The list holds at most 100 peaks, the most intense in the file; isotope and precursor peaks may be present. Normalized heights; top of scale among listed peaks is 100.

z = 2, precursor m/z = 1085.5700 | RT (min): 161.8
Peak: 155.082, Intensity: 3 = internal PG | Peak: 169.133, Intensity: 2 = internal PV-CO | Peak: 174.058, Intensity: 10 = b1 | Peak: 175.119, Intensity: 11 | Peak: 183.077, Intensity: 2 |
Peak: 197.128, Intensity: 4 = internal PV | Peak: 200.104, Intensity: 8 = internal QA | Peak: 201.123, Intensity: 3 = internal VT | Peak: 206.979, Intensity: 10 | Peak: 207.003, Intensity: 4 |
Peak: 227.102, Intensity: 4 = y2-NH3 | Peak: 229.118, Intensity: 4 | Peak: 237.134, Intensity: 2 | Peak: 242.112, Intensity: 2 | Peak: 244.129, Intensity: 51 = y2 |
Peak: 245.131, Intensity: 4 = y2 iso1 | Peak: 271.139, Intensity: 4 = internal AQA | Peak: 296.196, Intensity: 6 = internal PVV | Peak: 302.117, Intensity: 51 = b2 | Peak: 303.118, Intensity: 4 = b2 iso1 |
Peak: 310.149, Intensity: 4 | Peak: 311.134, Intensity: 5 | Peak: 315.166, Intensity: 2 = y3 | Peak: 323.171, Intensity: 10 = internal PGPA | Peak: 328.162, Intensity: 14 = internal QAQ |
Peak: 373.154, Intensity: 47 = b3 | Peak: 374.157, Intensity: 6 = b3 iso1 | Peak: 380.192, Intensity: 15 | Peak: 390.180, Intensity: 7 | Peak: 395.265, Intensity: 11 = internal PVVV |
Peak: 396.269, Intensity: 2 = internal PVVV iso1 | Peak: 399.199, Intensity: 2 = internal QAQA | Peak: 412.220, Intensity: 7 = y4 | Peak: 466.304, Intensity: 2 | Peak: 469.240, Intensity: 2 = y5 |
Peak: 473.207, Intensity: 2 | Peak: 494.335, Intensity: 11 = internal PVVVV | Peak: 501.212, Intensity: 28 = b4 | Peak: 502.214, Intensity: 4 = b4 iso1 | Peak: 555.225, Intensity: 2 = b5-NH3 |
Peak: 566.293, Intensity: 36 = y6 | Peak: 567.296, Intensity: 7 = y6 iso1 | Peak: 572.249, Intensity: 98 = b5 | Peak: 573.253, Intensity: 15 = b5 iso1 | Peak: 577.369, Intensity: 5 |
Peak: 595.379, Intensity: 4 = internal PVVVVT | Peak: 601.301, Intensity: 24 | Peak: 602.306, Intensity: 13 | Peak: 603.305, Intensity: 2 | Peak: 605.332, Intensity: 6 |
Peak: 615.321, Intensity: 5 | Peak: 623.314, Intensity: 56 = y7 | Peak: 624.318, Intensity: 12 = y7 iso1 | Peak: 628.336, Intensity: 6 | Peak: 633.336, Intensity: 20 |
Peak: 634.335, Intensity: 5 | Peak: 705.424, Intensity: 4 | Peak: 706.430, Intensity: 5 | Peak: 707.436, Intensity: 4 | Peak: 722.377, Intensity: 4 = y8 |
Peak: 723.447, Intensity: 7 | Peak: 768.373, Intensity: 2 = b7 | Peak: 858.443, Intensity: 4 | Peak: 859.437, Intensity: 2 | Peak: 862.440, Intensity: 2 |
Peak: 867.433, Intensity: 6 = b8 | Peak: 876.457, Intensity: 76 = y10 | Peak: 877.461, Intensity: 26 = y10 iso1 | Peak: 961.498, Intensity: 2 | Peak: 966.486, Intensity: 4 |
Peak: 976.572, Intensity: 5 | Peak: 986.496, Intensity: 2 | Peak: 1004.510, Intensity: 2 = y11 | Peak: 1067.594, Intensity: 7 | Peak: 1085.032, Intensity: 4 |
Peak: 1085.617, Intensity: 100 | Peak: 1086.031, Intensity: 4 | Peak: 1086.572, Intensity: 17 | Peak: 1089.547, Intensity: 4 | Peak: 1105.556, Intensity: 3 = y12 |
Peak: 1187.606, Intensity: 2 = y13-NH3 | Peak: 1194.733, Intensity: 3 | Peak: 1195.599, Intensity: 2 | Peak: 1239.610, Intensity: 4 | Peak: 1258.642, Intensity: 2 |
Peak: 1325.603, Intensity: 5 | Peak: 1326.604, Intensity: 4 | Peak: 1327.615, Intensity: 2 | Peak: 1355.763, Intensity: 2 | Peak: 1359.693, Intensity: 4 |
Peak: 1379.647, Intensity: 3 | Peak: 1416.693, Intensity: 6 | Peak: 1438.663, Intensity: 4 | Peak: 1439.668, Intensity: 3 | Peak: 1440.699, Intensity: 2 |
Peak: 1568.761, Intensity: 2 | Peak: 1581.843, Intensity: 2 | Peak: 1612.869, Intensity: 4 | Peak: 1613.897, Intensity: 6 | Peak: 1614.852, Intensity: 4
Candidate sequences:
1) (+42.01)-MQAQAPVVVVTQPGVGPGPAPQ - 0.99
Mods: acetylation on the N-terminus
Error: +0.1 ppm
Matched intensity: 62%
Bond coverage: 17 of 21
Protein: Placenta-specific gene 8 protein (PLAC8, Q9NZF1)
Protein positions: 1-22
Organism: Homo sapiens

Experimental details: Sample from Homo sapiens. Conditions of this sample: strain: OVISE; material: cultured cells; genotype: ARID1A mutant with tet-inducible wild-type ARID1A; treatment: doxycycline (ARID1A induction); dose: 1 µg/ml; time: 96 h; medium: RPMI 1640 with 10% fetal calf serum. Which fragmentation method? HCD.